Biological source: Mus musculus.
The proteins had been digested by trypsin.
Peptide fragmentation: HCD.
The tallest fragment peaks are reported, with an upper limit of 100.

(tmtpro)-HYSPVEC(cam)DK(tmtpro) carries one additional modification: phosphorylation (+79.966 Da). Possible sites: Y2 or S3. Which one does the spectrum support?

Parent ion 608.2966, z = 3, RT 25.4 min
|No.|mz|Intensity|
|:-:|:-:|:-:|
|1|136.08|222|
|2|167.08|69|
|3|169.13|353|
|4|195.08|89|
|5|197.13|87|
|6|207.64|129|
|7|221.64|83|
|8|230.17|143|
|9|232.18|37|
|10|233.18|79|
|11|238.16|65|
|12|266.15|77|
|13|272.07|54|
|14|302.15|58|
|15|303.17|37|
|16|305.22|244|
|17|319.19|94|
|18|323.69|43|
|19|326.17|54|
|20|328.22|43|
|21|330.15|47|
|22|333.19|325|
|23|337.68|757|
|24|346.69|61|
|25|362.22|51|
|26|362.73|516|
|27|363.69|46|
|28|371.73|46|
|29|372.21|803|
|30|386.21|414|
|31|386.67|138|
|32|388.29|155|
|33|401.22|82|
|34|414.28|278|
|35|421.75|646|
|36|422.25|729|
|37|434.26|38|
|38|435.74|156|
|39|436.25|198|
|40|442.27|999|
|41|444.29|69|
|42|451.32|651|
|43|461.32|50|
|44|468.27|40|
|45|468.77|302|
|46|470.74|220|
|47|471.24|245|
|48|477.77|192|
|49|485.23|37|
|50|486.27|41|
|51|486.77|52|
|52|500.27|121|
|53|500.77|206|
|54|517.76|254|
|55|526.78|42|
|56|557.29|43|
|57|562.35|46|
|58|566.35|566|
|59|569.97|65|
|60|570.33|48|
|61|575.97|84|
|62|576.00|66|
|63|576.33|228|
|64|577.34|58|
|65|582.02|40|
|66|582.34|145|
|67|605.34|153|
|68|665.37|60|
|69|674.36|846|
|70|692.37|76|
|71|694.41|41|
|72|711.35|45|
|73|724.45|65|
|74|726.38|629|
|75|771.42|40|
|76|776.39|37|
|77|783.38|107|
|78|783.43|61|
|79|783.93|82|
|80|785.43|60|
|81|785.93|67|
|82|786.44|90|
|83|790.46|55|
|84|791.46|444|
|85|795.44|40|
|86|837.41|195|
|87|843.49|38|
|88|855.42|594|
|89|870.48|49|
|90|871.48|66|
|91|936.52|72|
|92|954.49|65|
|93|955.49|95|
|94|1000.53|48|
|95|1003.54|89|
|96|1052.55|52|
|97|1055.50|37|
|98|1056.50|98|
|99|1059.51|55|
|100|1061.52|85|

The modified site is S3, giving (tmtpro)-HYS(ph)PVEC(cam)DK(tmtpro). The ions b2++ at 303.17 and b2 at 605.34 fit S3 and not Y2.

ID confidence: 0.99
What each peak is: {"136.08": "imm. Y", "169.13": "PV-CO internal", "197.13": "PV internal", "221.64": "b1++", "303.17": "b2++", "305.22": "whole tag", "326.17": "PVE internal", "337.68": "b3-H3PO4++", "363.69": "y3++", "386.21": "b4-H3PO4++", "386.67": "b3++", "414.28": "a1", "435.74": "b5-H3PO4++", "442.27": "b1", "451.32": "y1", "500.27": "b6-H3PO4++", "566.35": "y2", "577.34": "a2", "605.34": "b2", "674.36": "b3-H3PO4", "726.38": "y3", "771.42": "b4-H3PO4", "837.41": "y4-H2O", "855.42": "y4", "870.48": "b5-H3PO4", "954.49": "y5"}